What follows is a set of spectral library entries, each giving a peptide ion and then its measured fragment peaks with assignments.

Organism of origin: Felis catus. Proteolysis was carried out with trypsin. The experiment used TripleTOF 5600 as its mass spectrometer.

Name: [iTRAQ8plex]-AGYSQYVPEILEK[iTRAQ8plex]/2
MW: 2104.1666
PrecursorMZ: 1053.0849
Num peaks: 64
141.096 7
143.105 15
145.108 15
149.117 6
201.183 19
201.193 10
203.184 10
205.189 10
219.197 23
221.199 8
223.204 8
227.106 7
305.213 10 cleaved tag
340.188 15 internal PEI
348.254 6 a1+
376.243 22 b1+
376.257 25
433.265 16 b2+
451.303 18
451.323 33 y1+
453.277 5
568.333 11 a3+
568.353 6
580.359 11 y2+
582.315 6 internal PEILE
596.322 6
596.345 13 b3+
683.369 12 b4+
693.418 5
693.452 20 y3+
728.414 8
806.541 8 y4+
811.391 9
811.421 30 b5+
811.459 6
814.426 8
946.487 8
946.518 8
974.449 17
974.484 36 b6+
974.513 28
975.467 8
1032.561 8
1032.589 7
1032.625 65 y6+
1032.671 9
1032.696 6
1033.591 15
1033.642 21
1043.587 6
1044.569 5 precursor-NH3++
1045.557 9 a7+
1073.529 55
1073.573 69 b7+
1074.552 23
1074.601 12
1131.657 10
1131.718 8
1294.713 5
1299.603 5
1299.653 5 b9+
1412.718 5 b10+
2088.194 6
2105.097 100
Probability: 99%

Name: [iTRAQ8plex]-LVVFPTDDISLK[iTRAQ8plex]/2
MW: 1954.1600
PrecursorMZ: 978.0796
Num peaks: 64
110.072 5
129.103 6
136.077 9
139.087 8
141.093 7
143.100 6
143.113 8
145.099 6
145.110 8
147.111 6
149.117 6
159.099 5
175.121 6
201.184 21
203.184 10
205.190 7
219.192 19
221.196 11
223.202 7
245.075 6
298.145 4
305.210 16 cleaved tag
390.299 7 a1+
416.174 5
418.280 40
418.296 58 b1+
420.240 7
429.166 7
434.251 8
434.266 7
451.301 14
451.316 25 y1+
451.336 6
471.163 8
489.369 6 a2+
517.357 58 b2+
535.273 5
542.242 5 internal PTDDI
564.405 10 y2+
616.413 22
616.435 35 b3+
651.427 14 y3+
763.482 16
763.511 30 b4+
764.529 10 y4+
869.513 5
879.547 6 y5+
910.480 5
1035.516 5
1038.540 5
1043.438 5
1076.611 8 b7+
1151.610 6
1192.615 11
1192.655 23
1192.690 12 y8+
1193.710 5
1218.793 5
1339.734 12 y9+
1339.782 5
1438.796 8 y10+
1590.901 6
1590.955 12
1956.164 100
Probability: 99%

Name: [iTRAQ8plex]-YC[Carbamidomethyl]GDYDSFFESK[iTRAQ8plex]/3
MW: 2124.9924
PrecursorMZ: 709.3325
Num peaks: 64
110.074 13
129.104 15
136.076 57 immonium Y
139.088 17
141.095 14
143.110 18
145.102 13
145.111 12
147.112 17
149.117 14
158.091 16
175.120 54
201.184 60
203.184 24
205.192 28
219.195 52
221.194 18
223.201 21
229.152 27
249.119 13
305.208 23
305.220 14
322.188 67
342.146 45
370.143 24
376.248 44
406.259 24
451.314 76 y1+
468.266 43
468.290 17
519.347 15
520.339 15 y2-H2O+
533.331 13
538.336 26
538.351 35 y2+
548.366 23
548.386 13
562.257 64
562.279 27
579.371 14
618.281 15
628.303 13 b2+
632.399 14
632.424 24
667.370 14
667.399 23 y3+
674.293 18
691.320 100
691.343 14
692.297 16
762.473 13
800.352 50 b4+
814.445 17
890.511 22
890.557 19
891.480 14
891.548 13
992.522 15
1019.562 21
1078.433 20 b6+
1078.461 13
1147.462 26 b7-H2O+
1165.488 17 b7+
1417.775 12
Probability: 99%

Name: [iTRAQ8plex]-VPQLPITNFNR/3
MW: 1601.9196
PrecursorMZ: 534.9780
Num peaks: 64
136.077 4
139.087 4
141.094 4
143.105 7
145.105 7
147.110 4
149.117 3
158.094 2 y1-NH3+
159.102 2
175.119 7 y1+
183.149 19 internal LP-CO
198.123 6 internal PQ-CO
201.184 3
203.184 2
205.192 1
211.145 7 internal LP
215.140 2
216.098 5 internal TN
219.195 2
226.119 22 internal PQ
234.124 2 internal NF-CO
255.109 2
262.118 3 internal NF
272.135 5 y2-NH3+
289.163 2 y2+
294.180 2 internal PIT-H2O
304.224 6
305.210 13
305.211 2 cleaved tag
312.192 4 internal PIT
339.203 2 internal PQL
363.165 2 internal TNF
376.282 12 a1+
402.179 2
403.279 5
404.279 100 b1+
419.206 3 y3-NH3+
426.238 2
434.253 1
436.233 3 y3+
451.316 3
501.329 2 b2+
518.357 2
533.248 2 y4-NH3+
550.269 6 y4+
601.395 4 a3+
607.298 1
629.389 22 b3+
630.402 2
634.295 3 y5-NH3+
651.321 29 y5+
742.463 2 b4+
746.389 2 y6-H2O+
764.410 12 y6+
765.424 2
817.441 1
843.463 2 y7-H2O+
844.406 1
844.433 5 y7-NH3+
861.453 54 y7+
862.428 5
862.492 3
974.519 1
974.539 3 y8+
Probability: 99%